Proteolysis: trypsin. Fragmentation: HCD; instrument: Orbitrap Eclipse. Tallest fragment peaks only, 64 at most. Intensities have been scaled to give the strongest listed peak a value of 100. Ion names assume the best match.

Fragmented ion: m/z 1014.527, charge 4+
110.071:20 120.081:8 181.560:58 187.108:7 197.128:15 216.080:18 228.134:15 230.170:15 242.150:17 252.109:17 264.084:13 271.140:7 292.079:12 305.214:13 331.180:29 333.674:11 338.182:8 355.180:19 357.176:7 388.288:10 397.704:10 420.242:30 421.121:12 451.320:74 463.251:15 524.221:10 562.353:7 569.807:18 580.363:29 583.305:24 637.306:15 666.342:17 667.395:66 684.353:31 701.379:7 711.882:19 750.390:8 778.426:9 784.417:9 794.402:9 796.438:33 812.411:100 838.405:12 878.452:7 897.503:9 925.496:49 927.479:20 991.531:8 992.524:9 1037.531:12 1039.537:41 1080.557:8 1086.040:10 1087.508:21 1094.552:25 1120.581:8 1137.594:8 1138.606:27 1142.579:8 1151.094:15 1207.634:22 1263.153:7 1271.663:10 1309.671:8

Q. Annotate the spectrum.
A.
812.411  b4
451.320  y1
667.395  y3
925.496  b5
1039.537  b6
796.438  y4
684.353  b3
420.242  b1
580.363  y2
1138.606  b7
1094.552  b17++
583.305  b2
1207.634  b19++
1087.508  y6
110.071  Imm-H
927.479  y5
242.150  int(QI)
252.109  int(NH)
666.342  b3-H2O
228.134  int(IN)
1151.094  b18++
305.214  tag ion
264.084  int(C[Carbamidomethyl]M-CO)
1037.531  b16++
292.079  int(C[Carbamidomethyl]M)
421.121  int(C[Carbamidomethyl]ME)
1271.663  b20++
1086.040  b17-NH3++
778.426  y4-H2O
784.417  a4
794.402  b4-H2O
897.503  a5
1142.579  b18-NH3++
1309.671  b9
878.452  y20+++
271.140  int(NVG)
357.176  int(NLE)
562.353  y2-H2O
1263.153  b20-NH3++

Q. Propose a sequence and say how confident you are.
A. [TMTpro]-DYTQINVGNLELSANHNILQIVDVC[Carbamidomethyl]MESEK[TMTpro], probability 0.99